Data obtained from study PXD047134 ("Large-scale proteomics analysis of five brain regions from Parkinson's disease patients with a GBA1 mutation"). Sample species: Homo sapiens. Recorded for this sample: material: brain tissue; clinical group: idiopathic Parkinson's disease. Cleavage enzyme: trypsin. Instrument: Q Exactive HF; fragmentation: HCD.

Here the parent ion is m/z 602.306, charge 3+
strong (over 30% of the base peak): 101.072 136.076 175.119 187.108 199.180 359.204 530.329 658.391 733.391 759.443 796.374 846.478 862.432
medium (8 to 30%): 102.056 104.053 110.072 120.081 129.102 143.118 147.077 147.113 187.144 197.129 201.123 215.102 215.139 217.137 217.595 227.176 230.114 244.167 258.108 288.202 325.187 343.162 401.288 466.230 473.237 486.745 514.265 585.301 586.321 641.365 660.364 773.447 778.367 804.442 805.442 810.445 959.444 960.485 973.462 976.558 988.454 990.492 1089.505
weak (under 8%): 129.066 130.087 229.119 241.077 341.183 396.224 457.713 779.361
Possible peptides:
- IIQHCSNYSTQELLR (99%)
PTMs: none
Molecular formula: C77H125N23O25S
Bonds covered: 9 of 14
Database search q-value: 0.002
Protein: Dynamin-1-like protein (DNM1L, O00429)
Protein positions: 442-456
Species: Homo sapiens
Observed mass: 1803.896 Da
Ion assignments: 136.076 (imm. Y) | 759.443 (y6) | 658.391 (y5) | 175.119 (y1) | 199.180 (a2) | 530.329 (y4) | 846.478 (y7) | 101.072 (imm. Q) | 796.374 (b7) | 227.176 (b2) | 959.444 (b8) | 401.288 (y3) | 288.202 (y2) | 110.072 (imm. H) | 641.365 (y5-NH3) | 102.056 (imm. E) | 778.367 (b7-H2O) | 779.361 (b7-NH3)